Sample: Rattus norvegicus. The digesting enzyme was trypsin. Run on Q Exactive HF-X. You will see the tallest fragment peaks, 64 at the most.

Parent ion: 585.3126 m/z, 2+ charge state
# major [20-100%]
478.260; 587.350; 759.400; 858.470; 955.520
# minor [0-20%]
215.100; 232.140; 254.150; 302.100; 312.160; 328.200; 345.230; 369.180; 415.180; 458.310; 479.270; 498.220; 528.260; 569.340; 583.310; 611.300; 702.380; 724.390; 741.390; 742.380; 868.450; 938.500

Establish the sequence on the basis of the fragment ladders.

Precursor: m/z 585.3126; charge: 2+; neutral mass: 1168.611 Da.

In the y series, reading runs from the C-terminus and begins at water plus a proton (19.018):
y2 232.140: +213.122 = a gap that may be G + R, or N + V (this step gives no order)
y3 345.230: +113.090 = L/I
y4 458.310: +113.080 = L/I
y5 587.350: +129.040 = E
y6 702.380: +115.030 = D
y7 759.400: +57.020 = G
y8 858.470: +99.070 = V
y9 955.520: +97.050 = P
What is left from the last y ion to MH+: 214.10 = a gap that may be D + V (this step gives no order)

b series read N-terminus first; origin at a proton (1.007):
b2 215.100: +214.093 = a gap that may be D + V (this step gives no order)
b3 312.160: +97.060 = P
b ion 938.500: +626.340 = a stretch of undetermined residues
Subtracting water and the last b ion from MH+: 213.11 = a gap that may be G + R, or N + V (this step gives no order)

The steps fix <214.093>PVGDELL<213.122>, where a mass stands for residues that they leave open. L = Leu or Ile.

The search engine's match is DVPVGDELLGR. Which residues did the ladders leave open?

214.093 = DV (calculated 214.095)
213.122 = GR (calculated 213.123)
Calculated mass 1168.609 Da; observed 1168.611 Da.

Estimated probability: 99%
What each peak is: 215.100 [b2], 232.140 [y2], 254.150 [internal PVG], 302.100 [internal GDE], 312.160 [b3], 328.200 [y3-NH3], 345.230 [y3], 369.180 [internal PVGD], 415.180 [internal GDEL], 458.310 [y4], 478.260 [y9²⁺], 498.220 [internal PVGDE], 569.340 [y5-H2O], 587.350 [y5], 611.300 [internal PVGDEL], 702.380 [y6], 741.390 [y7-H2O], 742.380 [y7-NH3], 759.400 [y7], 858.470 [y8], 938.500 [b9], 955.520 [y9]